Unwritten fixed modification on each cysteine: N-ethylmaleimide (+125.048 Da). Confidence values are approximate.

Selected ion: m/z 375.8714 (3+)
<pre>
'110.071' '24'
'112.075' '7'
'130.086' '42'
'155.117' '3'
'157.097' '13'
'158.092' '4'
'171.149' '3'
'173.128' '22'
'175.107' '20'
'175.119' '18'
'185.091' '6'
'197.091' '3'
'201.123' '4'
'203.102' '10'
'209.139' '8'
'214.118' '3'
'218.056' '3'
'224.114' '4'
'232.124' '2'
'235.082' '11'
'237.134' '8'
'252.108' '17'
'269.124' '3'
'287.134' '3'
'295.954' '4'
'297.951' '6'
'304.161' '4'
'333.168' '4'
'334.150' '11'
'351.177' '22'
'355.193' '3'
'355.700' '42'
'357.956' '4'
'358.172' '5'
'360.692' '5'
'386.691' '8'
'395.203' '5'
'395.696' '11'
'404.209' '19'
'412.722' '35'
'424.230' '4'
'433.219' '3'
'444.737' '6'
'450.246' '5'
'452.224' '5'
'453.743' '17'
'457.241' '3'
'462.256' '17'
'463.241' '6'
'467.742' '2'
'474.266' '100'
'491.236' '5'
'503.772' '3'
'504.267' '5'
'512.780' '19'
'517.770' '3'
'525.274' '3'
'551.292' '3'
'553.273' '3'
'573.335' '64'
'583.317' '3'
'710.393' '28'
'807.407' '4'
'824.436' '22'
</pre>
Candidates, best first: {"TTVNHVVAER": "very strong, 99%"}
Precursor error: -1.3 ppm; Backbone bonds with an ion: 8 of 9; From protein: Eukaryotic translation initiation factor 3 subunit G (TIF35, A0A061ADG0); Position in protein: 56-65; Measured neutral mass: 1124.592 Da
Fragment ions: {"y1": 175.12, "y2": 304.16, "y4": 474.27, "y5": 573.34, "y6": 710.39, "y6++": 355.70, "y7": 824.44, "y7++": 412.72, "y8++": 462.26, "y9++": 512.78, "b2": 203.10, "b5": 553.27, "y1-NH3": 158.09, "y2-NH3": 287.13, "y3-NH3": 358.17, "y4-NH3": 457.24, "y7-NH3": 807.41, "y7-NH3++": 404.21, "y8-NH3++": 453.74, "y9-H2O++": 503.77, "y9-NH3++": 504.27, "b2-H2O": 185.09, "a2": 175.11, "a5": 525.27, "internal TV-CO": 173.13, "internal TV": 201.12, "internal HV-CO": 209.14, "internal VN": 214.12, "internal NH-CO": 224.11, "internal HV": 237.13, "internal NH": 252.11, "internal VNH": 351.18, "internal VNHV": 450.25, "internal TVNH": 452.22, "immonium H": 110.07}

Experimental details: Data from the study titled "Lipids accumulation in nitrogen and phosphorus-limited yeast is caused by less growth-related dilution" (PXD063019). Species listed for the study: Yarrowia lipolytica and Rhodotorula toruloides. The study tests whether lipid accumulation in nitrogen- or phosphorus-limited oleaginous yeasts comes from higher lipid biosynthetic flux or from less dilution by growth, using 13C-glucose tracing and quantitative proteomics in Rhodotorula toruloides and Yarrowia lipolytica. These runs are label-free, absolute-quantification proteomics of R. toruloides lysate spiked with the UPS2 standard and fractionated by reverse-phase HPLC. Sample conditions: strain: IFO0880; material: cells; method: label-free data-dependent acquisition, Orbitrap Fusion Lumos. The proteins underwent trypsin digestion. Precursor fragmentation: HCD.